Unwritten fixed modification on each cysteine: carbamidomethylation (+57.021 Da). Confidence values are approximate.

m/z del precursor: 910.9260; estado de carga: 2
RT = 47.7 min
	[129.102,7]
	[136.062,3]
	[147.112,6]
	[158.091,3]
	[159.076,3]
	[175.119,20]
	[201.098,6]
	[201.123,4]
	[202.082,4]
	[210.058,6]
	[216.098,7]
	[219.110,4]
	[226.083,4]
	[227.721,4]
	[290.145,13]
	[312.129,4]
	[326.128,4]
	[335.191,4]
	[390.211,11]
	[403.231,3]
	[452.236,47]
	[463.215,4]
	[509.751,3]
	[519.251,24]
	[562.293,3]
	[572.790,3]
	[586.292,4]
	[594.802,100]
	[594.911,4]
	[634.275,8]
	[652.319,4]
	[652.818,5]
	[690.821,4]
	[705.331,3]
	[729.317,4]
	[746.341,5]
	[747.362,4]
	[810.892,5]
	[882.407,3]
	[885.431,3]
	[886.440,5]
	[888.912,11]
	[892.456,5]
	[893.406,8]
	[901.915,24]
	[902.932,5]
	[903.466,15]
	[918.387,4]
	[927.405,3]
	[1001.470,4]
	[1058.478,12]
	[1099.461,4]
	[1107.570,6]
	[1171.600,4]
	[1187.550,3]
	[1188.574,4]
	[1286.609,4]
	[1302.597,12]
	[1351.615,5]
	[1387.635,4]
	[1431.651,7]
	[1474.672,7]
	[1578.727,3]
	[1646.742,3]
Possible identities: {"GGSQSTDLGDLRDENTR": 0.99}
Mods: none
Molecular formula: C70H117N25O32
Precursor mass error: +4.3 ppm
Bonds covered: 11 of 16
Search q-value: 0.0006
Protein: Nucleolar GTP-binding protein 1 (nog-1, O44411)
Position in protein: 428-444
Precursor neutral mass: 1819.837 Da
Stretches of unproven order: G2-S3, Q4-T6, L11-R12, N15-T16
Peak annotations:
y1-17 158.091
y1 175.119
b3 202.082
SQ internal 216.098
b4-18 312.129
y3 390.211
y8^2 509.751
y4 519.251
y10-17^2 586.292
y10^2 594.802
y5 634.275
y11^2 652.319
y11^2 isotope 652.818
b8-17 729.317
b8 746.341
y16^2 882.407
y7-17 886.440
parent-18^2 901.915
y7 903.466
b10 918.387
y8-17 1001.470
y9-17 1058.478
b12 1187.550
y10 1188.574
y11-17 1286.609
b13 1302.597
y12-17 1387.635
b14 1431.651
y13-17 1474.672
b16 1646.742

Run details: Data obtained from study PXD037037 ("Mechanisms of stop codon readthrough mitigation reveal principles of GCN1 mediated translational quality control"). Species in the dataset: Caenorhabditis elegans and Homo sapiens. Proteins were cut into peptides with trypsin. Acquired on Q Exactive HF with HCD.